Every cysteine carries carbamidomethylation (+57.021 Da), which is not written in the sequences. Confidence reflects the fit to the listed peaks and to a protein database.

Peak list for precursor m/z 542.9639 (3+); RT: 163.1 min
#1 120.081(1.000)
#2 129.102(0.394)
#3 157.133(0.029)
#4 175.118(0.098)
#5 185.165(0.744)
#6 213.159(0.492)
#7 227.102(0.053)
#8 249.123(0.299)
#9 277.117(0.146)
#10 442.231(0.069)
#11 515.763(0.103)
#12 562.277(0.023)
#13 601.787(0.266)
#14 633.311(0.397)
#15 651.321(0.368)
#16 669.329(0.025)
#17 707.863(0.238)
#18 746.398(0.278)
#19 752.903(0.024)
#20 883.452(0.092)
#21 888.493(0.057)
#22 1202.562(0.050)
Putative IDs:
1) VLIVGDFHIAQCVR (99%)
Explained intensity: 80%; Bonds covered: 9 of 13; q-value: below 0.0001; From protein: Glycosyl transferase (PP_1786, Q88LZ0); Species: Pseudomonas putida; Measured neutral mass: 1625.870 Da
Fragment annotation:
mz,ion
120.08,immonium F
185.17,a2
213.16,b2
633.31,y5
651.32,y11 2+
746.40,y6
601.79,y10 2+
707.86,y12 2+
515.76,y8 2+
175.12,y1
883.45,y7
442.23,y7 2+
1202.56,y10
562.28,y4

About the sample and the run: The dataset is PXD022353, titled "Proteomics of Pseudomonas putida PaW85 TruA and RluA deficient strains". The sample is from Pseudomonas putida KT2440. Sample conditions: strain: PaW85 (KT2440 isogenic); material: whole cells; genotype: rluA deletion; medium: M9 glucose + casamino acids; time: mid-log phase. Digestion was done with trypsin. Mass spectrometer: LTQ Orbitrap XL.